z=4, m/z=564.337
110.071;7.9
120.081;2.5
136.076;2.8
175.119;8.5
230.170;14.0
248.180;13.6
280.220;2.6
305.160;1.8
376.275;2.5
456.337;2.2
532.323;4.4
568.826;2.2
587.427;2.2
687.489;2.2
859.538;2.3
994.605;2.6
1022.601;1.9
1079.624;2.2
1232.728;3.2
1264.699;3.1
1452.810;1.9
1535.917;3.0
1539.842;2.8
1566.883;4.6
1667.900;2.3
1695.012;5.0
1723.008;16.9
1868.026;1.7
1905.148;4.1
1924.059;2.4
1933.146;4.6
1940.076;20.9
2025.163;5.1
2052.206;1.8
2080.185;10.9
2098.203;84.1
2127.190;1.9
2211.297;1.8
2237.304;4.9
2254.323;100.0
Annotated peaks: 175.119 (y1+), 532.323 (y4+), 1232.728 (y9+), 1452.810 (y11+), 1539.842 (y12+), 1667.900 (y13+), 587.427 (b1+), 859.538 (b4+), 1022.601 (b5+), 1079.624 (b6+), 568.826 (b7++), 1264.699 (b8+), 1723.008 (b10+), 1933.146 (b12+), 305.160 (y2-NH3+), 687.489 (a2+), 994.605 (a5+), 1695.012 (a10+), 1905.148 (a12+), 2254.323 (prec+), 120.081 (F immonium), 136.076 (Y immonium), 230.170 (whole tag)
Best candidate: (+229.16)-K(+229.16)QSGYGGQTK(+229.16)PIFR 99%
Modified residues: a TMT 6/10/11-plex tag on the N-terminus, a TMT 6/10/11-plex tag on K1 and a TMT 6/10/11-plex tag on K10
Share of listed intensity explained: 53%
Bonds covered: 11 of 13
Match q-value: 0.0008
Residues the ladder does not order: T9-K10, P11-I12

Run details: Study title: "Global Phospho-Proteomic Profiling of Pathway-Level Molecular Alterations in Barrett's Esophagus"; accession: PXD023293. The sample was obtained from Homo sapiens. Biopsies lysed in 8 M urea, homogenized, reduced/alkylated, trypsin digested, TMT-11plex labelled and pooled; offline reverse-phase fractionation (discovery cohort); TiO2 phosphopeptide enrichment; Easy nLC 1200 nanoflow LC on Q Exactive HF-X, HCD; MaxQuant search. Sample conditions: material: esophageal biopsy; multiplexed: Barrett's esophagus, paired adjacent normal and non-Barrett's control biopsies. Digest: trypsin. Instrument: Q Exactive HF-X. Multiply charged fragments may be listed at their singly charged m/z, since the data were charge-deconvoluted.